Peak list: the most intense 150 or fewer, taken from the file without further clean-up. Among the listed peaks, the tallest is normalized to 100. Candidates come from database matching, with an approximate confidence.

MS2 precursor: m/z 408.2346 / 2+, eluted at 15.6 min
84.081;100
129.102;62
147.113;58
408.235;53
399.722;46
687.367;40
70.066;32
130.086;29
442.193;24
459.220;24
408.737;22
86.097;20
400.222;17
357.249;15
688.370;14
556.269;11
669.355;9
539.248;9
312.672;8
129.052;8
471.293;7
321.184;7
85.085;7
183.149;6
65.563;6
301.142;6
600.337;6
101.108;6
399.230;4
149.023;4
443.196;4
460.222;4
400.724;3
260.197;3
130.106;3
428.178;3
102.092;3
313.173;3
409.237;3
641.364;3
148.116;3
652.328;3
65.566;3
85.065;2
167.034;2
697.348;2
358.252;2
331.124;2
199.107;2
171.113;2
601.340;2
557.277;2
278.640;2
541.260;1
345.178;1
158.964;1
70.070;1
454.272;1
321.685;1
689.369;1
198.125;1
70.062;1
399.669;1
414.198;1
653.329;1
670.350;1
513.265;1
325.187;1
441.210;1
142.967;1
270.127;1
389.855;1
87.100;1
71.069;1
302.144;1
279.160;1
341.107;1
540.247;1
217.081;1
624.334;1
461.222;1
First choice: KSENPIK, probability 99%
Mods: none | Formula: C35H62N10O12 | Explained intensity: 89% | Bond coverage: 6 of 6 | Neutral mass: 814.455 Da
Peak labels: y1+ (147.113), y2+ (260.197), y3+ (357.249), y4+ (471.293), y5+ (600.337), y6+ (687.367), b3+ (345.178), b4+ (459.220), b5+ (556.269), b5++ (278.640), b6+ (669.355), y1-H2O+ (129.102), y1-NH3+ (130.086), y4-NH3+ (454.272), b2-H2O+ (198.125), b2-NH3+ (199.107), b4-H2O+ (441.210), b4-NH3+ (442.193), b5-NH3+ (539.248), b5-NH3++ (270.127), b6-NH3+ (652.328), a1+ (101.108), a6+ (641.364), precursor-H2O++ (399.230), precursor-NH3++ (399.722), precursor++ (408.235), internal SE (217.081), internal NPI (325.187), internal SEN (331.124), internal SENP (428.178), imm P (70.066), imm K-NH3 (84.081), imm L/I (86.097), imm P iso1 (71.069), imm K-NH3 iso1 (85.085), imm L/I iso1 (87.100), y1-H2O+ iso1 (130.106), y1+ iso1 (148.116), y3+ iso1 (358.252), precursor-NH3++ iso1 (400.222), precursor-NH3++ iso2 (400.724), precursor++ iso1 (408.737), precursor++ iso2 (409.237), b4-NH3+ iso1 (443.196), b4+ iso1 (460.222), b4+ iso2 (461.222), b5-NH3+ iso1 (540.247), b5+ iso1 (557.277), y5+ iso1 (601.340), b6-NH3+ iso1 (653.329), y6+ iso1 (688.370), y6+ iso2 (689.369)

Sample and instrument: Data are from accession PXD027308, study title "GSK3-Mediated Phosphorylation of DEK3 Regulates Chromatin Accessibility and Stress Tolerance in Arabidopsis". Biological source: Arabidopsis thaliana. enzyme=trypsin. Spectra were recorded on Q Exactive using HCD fragmentation.